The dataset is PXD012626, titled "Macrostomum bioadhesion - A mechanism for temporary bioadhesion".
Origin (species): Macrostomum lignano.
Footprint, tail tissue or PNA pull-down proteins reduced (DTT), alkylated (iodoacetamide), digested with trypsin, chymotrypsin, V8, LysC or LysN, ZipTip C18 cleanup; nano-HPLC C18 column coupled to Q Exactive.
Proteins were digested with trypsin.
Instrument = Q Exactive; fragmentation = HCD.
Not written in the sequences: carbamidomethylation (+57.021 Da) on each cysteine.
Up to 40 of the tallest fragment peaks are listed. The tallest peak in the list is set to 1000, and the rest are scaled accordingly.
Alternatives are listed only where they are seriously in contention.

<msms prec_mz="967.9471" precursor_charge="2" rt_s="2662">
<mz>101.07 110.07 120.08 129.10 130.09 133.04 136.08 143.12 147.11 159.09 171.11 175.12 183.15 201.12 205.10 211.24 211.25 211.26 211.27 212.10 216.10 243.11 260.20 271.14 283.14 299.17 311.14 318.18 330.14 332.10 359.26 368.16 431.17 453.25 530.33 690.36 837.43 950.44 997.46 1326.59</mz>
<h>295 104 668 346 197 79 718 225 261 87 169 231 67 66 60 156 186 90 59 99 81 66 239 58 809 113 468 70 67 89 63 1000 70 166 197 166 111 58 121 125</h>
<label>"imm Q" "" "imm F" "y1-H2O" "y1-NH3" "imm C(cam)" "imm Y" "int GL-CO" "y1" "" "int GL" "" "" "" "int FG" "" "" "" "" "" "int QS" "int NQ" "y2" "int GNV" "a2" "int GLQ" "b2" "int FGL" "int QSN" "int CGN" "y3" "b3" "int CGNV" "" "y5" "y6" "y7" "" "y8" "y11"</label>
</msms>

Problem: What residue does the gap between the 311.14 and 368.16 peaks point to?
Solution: The gap comes to 57.02. The residue that fits is glycine (G), residue mass 57.02.

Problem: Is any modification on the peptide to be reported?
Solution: Negative.

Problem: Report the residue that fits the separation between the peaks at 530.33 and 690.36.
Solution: A difference of 160.03 is observed; it matches cysteine (C) with carbamidomethylation, residue mass 160.03.

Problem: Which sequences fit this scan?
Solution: YFGLQSNQCFCGNVLK
Confidence in the match: 99%